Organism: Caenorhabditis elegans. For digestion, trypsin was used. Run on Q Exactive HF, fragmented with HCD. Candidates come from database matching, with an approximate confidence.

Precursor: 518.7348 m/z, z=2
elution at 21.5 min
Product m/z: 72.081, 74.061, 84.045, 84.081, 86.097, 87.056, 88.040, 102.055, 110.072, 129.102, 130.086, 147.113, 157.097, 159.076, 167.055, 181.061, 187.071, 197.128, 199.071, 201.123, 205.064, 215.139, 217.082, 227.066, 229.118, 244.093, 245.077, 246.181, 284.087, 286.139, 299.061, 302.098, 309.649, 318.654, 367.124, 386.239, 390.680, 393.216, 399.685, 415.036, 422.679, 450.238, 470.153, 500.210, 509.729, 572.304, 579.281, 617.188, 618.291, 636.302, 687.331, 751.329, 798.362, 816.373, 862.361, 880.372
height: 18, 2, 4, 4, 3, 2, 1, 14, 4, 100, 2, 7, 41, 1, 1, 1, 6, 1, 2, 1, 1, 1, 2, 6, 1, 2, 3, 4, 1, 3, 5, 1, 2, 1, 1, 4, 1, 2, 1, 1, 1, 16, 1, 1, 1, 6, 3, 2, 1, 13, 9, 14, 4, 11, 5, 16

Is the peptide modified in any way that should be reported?
Yes. Present: oxidation on M8.

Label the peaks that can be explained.
y1+: 147.113
y2+: 246.181
y3+: 393.216
y4+: 450.238
y5+: 579.281
y6+: 636.302
y6++: 318.654
y7+: 751.329
y8+: 880.372
b2+: 157.097
b3+: 286.139
y1-NH3+: 130.086
y4-CH4SO+: 386.239
y6-CH4SO+: 572.304
y6-H2O+: 618.291
y6-H2O++: 309.649
y7-CH4SO+: 687.331
y8-CH4SO+: 816.373
y8-H2O+: 862.361
a2+: 129.102
parent-H2O++: 509.729
internal-GE-CO: 159.076
internal-GE: 187.071
internal-VE-CO: 201.123
internal-GM(+15.99): 205.064
internal-ED-CO: 217.082
internal-ED-H2O: 227.066
internal-VE: 229.118
internal-GEG: 244.093
internal-ED: 245.077
internal-EDG-H2O: 284.087
internal-EDG: 302.098
immonium V: 72.081
immonium E-H2O: 84.045
immonium K-NH3: 84.081
immonium D: 88.040
immonium E: 102.055

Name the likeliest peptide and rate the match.
GVEDGEGM(+15.99)VK
Probability: 99%